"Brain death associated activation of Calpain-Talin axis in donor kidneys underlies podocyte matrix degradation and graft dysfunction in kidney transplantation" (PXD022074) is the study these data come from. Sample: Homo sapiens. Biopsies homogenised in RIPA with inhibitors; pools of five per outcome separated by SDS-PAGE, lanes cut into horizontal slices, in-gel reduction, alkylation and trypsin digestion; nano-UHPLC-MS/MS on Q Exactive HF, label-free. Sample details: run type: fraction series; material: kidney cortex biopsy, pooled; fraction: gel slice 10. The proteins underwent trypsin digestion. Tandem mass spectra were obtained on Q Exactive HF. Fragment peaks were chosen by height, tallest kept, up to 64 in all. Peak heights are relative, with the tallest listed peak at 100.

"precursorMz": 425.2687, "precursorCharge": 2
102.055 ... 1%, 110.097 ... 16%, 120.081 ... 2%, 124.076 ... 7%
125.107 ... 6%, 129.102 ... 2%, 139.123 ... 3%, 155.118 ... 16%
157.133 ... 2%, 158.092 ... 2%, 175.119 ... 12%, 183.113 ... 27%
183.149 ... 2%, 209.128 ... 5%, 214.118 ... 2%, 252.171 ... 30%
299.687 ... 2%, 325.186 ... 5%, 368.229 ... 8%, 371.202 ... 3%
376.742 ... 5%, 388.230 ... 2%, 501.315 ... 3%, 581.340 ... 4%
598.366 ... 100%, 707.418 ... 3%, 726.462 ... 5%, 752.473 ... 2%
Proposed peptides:
1) [+26.0157]-PKPINVR, more likely than not
What each peak is:
- b1, 124.076
- y1-NH3, 158.092
- y1, 175.119
- internal NV, 214.118
- b2, 252.171
- y5²⁺, 299.687
- internal PIN, 325.186
- y3-NH3, 371.202
- y3, 388.230
- y4, 501.315
- y5-NH3, 581.340
- y5, 598.366
- y6, 726.462